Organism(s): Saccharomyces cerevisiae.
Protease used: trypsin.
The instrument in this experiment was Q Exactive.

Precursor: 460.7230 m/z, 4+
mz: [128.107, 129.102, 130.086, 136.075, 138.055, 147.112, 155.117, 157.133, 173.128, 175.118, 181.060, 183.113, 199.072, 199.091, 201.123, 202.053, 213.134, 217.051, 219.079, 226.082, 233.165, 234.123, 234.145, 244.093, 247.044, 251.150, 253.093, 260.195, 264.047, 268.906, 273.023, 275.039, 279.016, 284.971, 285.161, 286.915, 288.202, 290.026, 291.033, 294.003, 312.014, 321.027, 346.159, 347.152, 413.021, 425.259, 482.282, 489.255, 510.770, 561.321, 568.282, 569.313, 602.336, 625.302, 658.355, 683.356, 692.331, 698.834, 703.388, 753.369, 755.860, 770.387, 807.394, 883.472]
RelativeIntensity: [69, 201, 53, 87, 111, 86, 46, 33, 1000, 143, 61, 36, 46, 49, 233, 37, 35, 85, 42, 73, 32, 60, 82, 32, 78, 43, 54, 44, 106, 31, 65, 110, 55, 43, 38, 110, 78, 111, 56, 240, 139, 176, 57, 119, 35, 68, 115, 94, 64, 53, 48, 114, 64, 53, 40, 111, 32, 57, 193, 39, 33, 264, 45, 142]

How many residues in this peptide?
Its length is 16 residues.

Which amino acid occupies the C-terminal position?
Arginine, symbol R.

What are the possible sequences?
TVENFNDHLSNSGHIR (confident)

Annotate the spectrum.
175.118  y1+
288.202  y2+
425.259  y3+
213.134  y3++
482.282  y4+
569.313  y5+
285.161  y5++
683.356  y6+
770.387  y7+
883.472  y8+
510.770  y9++
568.282  y10++
625.302  y11++
698.834  y12++
755.860  y13++
201.123  b2+
753.369  y7-NH3+
183.113  b2-H2O+
173.128  a2+
226.082  int(EN-H2O)
244.093  int(EN)
251.150  int(HL)
253.093  int(DH)

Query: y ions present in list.
y1, y2, y3, y4, y5, y6, y7, y8, y9, y10, y11, y12 and y13.

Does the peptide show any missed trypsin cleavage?
Missed sites: 0.